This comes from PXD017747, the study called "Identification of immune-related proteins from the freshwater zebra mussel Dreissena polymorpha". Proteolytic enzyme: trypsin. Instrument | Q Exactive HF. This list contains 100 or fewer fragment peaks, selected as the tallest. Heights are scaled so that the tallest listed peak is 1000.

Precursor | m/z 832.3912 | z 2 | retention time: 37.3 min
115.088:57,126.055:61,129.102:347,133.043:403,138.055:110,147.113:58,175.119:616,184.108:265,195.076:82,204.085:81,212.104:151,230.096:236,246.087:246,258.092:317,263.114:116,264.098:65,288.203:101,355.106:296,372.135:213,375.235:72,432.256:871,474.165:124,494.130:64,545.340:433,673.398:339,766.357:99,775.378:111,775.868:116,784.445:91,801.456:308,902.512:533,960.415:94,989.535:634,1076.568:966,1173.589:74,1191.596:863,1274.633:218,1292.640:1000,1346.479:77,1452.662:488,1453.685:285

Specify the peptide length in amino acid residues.
15 residues.

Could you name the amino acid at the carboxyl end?
Arginine, written R.

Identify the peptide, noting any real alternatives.
* NPC[Carbamidomethyl]TDSSTQQLGSIR (99%)

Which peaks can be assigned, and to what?
133.043 C(cam) immonium, 175.119 y1, 184.108 a2, 195.076 b2-NH3, 212.104 b2, 230.096 int(PC[Carbamidomethyl]-CO), 258.092 int(PC[Carbamidomethyl]), 288.203 y2, 355.106 b3-NH3, 372.135 b3, 375.235 y3, 432.256 y4, 474.165 int(PC[Carbamidomethyl]TD), 545.340 y5, 673.398 y6, 766.357 y14-H2O(2+), 801.456 y7, 902.512 y8, 989.535 y9, 1076.568 y10, 1173.589 y11-H2O, 1191.596 y11, 1274.633 y12-H2O, 1292.640 y12, 1452.662 y13

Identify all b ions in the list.
b2 and b3.

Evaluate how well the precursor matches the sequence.
Calculated m/z: 832.3889; error: +2.8 ppm.

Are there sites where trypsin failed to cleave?
Count: 0.

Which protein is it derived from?
VWFD domain-containing protein (DPMN_056666, A0A9D4HTT9), residues 19 to 33.